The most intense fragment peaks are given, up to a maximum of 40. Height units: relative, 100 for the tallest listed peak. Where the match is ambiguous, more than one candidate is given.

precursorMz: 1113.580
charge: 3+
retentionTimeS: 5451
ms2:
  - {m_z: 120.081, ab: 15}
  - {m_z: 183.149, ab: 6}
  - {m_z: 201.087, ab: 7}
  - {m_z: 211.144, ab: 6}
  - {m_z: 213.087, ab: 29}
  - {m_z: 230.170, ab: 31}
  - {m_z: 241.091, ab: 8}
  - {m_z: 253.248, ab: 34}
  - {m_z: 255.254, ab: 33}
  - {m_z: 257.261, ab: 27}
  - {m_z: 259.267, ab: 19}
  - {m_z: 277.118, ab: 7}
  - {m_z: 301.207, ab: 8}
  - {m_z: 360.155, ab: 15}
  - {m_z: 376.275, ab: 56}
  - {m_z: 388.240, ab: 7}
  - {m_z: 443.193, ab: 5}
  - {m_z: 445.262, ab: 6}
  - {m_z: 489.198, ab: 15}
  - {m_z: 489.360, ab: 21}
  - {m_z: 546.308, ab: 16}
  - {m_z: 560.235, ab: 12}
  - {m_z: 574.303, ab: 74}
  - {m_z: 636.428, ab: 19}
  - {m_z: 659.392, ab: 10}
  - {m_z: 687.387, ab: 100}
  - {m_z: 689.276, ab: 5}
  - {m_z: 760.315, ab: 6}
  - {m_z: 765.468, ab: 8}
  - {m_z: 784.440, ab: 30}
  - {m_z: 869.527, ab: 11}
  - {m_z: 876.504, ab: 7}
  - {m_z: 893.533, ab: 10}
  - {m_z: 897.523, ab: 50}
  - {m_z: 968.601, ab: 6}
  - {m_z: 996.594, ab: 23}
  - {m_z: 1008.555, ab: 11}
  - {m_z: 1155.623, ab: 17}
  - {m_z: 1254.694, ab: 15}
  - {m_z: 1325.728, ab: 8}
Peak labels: 120.081 (imm. F), 183.149 (LP-CO internal), 201.087 (EA internal), 211.144 (LP internal), 213.087 (PD internal), 230.170 (intact tag), 277.118 (FE internal), 301.207 (b(1)+), 360.155 (PDF internal), 376.275 (y(1)+), 388.240 (b(2)+), 445.262 (b(3)+), 489.198 (PDFE internal), 489.360 (y(2)+), 546.308 (a(4)+), 560.235 (PDFEA internal), 574.303 (b(4)+), 636.428 (y(3)+), 659.392 (a(5)+), 687.387 (b(5)+), 689.276 (PDFEAE internal), 765.468 (y(4)+), 784.440 (b(6)+), 869.527 (a(7)+), 876.504 (y(5)-NH3+), 893.533 (y(5)+), 897.523 (b(7)+), 968.601 (a(8)+), 996.594 (b(8)+), 1008.555 (y(6)+), 1155.623 (y(7)+), 1254.694 (b(11)+), 1325.728 (b(12)+)
Proposed peptide: [+229.1629]-ASGELPLVGNSAPDFEAEAVFDQEFIK[+229.1629]
Conf.: 99%
Other contenders: nothing close
Modifications: a TMT 6/10/11-plex tag on the N-terminus and a TMT 6/10/11-plex tag on K27 | Monoisotopic mass: 3337.7124 Da | Matched intensity: 83% | Bonds covered: 17 of 26 | Residues the ladder does not order: G9-S11, P13-V20

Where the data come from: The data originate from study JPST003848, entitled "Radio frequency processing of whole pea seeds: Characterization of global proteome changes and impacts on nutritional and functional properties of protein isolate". The sample material stems from Lathyrus oleraceus subsp. oleraceus. Digestion of the proteins employed trypsin. Instrument for these spectra: Q Exactive.